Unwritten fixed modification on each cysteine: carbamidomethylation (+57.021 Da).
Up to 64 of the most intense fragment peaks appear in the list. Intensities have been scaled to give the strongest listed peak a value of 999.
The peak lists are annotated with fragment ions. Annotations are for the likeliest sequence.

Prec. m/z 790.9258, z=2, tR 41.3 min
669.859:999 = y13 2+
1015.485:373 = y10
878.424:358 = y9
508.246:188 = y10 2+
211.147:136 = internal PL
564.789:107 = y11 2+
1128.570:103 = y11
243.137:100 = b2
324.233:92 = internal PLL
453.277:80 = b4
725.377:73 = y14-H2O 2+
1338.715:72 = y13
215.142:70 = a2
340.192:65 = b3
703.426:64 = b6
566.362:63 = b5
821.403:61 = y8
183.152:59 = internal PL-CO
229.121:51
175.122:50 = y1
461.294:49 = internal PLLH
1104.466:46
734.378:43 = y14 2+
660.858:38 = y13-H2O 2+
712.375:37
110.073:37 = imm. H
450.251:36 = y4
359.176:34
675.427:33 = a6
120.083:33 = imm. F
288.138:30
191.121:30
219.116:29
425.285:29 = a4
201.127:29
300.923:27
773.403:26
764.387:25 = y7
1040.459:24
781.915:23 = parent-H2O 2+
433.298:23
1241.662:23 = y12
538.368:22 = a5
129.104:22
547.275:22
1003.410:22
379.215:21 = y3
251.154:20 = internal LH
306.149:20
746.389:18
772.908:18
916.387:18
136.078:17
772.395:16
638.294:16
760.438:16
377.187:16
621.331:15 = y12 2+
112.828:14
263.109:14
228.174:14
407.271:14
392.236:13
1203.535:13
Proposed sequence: IEPLLHGGGQEAGFR
Estimated confidence: secure, 99%
PTMs: none
Molecular formula: C70H109N21O21
Mass error: +16.7 ppm
Measured neutral mass: 1579.837 Da
Residues whose order the peaks leave open: G9-E11, G13-F14

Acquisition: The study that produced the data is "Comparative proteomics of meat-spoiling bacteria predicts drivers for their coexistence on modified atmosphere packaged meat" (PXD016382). Sample details: material: bacterial cells; medium: meat simulation medium; time: exponential growth phase. Protein digestion was performed with trypsin. MS2 spectra: HCD, acquired on Q Exactive HF-X.